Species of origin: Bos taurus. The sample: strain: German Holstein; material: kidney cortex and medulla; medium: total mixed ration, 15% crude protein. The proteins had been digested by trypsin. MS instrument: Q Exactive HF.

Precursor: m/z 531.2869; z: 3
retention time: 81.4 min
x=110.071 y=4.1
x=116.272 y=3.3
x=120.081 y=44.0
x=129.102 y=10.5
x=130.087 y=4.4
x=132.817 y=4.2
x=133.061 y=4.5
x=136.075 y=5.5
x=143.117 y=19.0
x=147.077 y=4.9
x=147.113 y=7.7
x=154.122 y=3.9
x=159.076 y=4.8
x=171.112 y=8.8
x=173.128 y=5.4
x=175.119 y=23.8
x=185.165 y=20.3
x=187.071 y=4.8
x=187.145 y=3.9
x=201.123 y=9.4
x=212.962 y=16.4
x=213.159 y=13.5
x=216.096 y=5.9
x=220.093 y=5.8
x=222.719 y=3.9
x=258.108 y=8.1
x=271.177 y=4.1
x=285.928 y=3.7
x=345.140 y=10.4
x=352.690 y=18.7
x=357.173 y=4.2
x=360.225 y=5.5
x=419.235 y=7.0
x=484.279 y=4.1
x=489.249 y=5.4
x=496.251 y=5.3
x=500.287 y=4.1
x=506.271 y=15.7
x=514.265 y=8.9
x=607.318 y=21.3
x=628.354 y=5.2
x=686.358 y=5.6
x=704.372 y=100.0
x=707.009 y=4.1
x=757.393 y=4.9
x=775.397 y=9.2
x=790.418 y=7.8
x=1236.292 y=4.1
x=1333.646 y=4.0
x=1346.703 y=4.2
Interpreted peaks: y6+ at 704.372, Imm-F at 120.081, y1+ at 175.119, y5+ at 607.318, a2+ at 185.165, y6++ at 352.690, y4+ at 506.271, b2+ at 213.159, int(SQE) at 345.140, b7+ at 775.397, int(QE) at 258.108, y3+ at 419.235, int(SQ) at 216.096, y6-H2O+ at 686.358, b3+ at 360.225, y4-NH3+ at 489.249, b7-H2O+ at 757.393, int(AS) at 159.076, b5-H2O+ at 500.287
Ranking:
1) VLFASQEIPTSPFR	high
Mods: none
Monoisotopic mass: 1590.8406 Da
Precursor error: -1.1 ppm
Intensity explained: 63%
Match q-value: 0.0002
Protein match: Filamin B (FLNB, E1BKX7)
Order taken from the database: V1-L2, A4-E7, P12-F13